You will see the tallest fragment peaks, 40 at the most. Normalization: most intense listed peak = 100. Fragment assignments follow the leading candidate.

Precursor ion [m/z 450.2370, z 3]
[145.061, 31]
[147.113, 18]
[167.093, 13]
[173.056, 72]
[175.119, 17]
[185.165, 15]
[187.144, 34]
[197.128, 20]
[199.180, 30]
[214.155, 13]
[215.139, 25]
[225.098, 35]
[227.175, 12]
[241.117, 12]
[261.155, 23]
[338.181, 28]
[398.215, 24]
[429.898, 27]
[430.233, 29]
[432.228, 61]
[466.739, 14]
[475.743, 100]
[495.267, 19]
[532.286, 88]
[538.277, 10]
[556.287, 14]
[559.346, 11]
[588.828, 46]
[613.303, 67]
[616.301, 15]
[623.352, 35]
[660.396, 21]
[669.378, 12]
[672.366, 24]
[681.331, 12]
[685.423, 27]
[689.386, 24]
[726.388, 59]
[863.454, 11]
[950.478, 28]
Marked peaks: 475.743 (y9²⁺), 532.286 (y10²⁺), 173.056 (b1), 613.303 (y6), 432.228 (y8²⁺), 726.388 (y7), 588.828 (y11²⁺), 225.098 (int(SH)), 145.061 (a1), 199.180 (int(II-CO)), 950.478 (y9), 338.181 (int(ISH)), 398.215 (y4), 261.155 (y3), 147.113 (y1), 466.739 (y9-H2O²⁺), 227.175 (int(II)), 863.454 (y8)
Likeliest peptide: (+43.01)-EIISHISQHGGK, 99%
Modifications: carbamylation on the N-terminus
Molecular formula: C57H93N19O19
Monoisotopic mass: 1347.6895 Da
Bond coverage: 9 of 11
Source protein: Structural maintenance of chromosomes flexible hinge domain-containing protein 1 (SMCHD1, A6NHR9)
Protein positions: 760-771
Taxon: Homo sapiens

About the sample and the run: Sample: Homo sapiens. Digested with trypsin. Fragmentation type: HCD.